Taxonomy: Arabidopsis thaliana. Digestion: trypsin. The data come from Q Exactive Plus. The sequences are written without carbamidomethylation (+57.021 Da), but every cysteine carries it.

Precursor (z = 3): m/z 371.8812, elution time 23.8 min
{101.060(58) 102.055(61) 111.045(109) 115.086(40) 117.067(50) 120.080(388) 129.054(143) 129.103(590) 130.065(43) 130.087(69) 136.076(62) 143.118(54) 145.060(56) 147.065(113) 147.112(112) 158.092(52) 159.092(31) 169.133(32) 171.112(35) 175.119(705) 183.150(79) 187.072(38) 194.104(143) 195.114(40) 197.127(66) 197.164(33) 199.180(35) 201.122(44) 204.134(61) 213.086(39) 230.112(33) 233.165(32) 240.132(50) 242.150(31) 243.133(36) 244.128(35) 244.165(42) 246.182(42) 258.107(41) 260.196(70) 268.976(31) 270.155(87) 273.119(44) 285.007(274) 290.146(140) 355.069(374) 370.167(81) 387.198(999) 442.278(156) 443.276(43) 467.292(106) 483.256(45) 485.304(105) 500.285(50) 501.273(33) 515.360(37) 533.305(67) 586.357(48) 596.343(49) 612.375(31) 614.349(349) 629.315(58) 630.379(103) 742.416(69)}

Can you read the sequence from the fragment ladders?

The precursor ion (m/z 371.8812, charge 3+) has a neutral mass of 1112.622 Da.

In the y series, reading runs from the C-terminus and begins at water plus a proton (19.018):
y1 175.119: +156.101 = R
y2 290.146: +115.027 = D
y3 387.198: +97.052 = P
y4 500.285: +113.087 = L/I
y5 629.315: +129.030 = E
y6 742.416: +113.101 = L/I
The last y ion falls 371.21 short of MH+, which corresponds to a stretch of undetermined residues

b ladder from the N-terminus, baseline proton = 1.007:
b2 145.060: +144.053 = perhaps G + S (order unknown)
b3 244.128: +99.068 = V
b5 485.304: +241.176 = perhaps K + L/I (order unknown)
b6 614.349: +129.045 = E

From b 244.128, y 742.416 and the neutral mass: 128.09 = K

What the steps support is (144.053 Da)VKLELPDR; they leave the rest open. Each L may be isoleucine.

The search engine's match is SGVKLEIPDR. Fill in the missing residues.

SG accounts for the 144.053 gap (calc. 144.053).
Calculated mass 1112.619 Da; observed 1112.622 Da.

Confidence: 0.99
Assignments: 175.119 (y1); 290.146 (y2); 387.198 (y3); 194.104 (y3^2); 500.285 (y4); 629.315 (y5); 742.416 (y6); 145.060 (b2); 244.128 (b3); 485.304 (b5); 614.349 (b6); 158.092 (y1-17); 273.119 (y2-17); 370.167 (y3-17); 483.256 (y4-17); 467.292 (b5-18); 596.343 (b6-18); 117.067 (a2); 586.357 (a6); 213.086 (int PD); 243.133 (int LE); 102.055 (imm(E))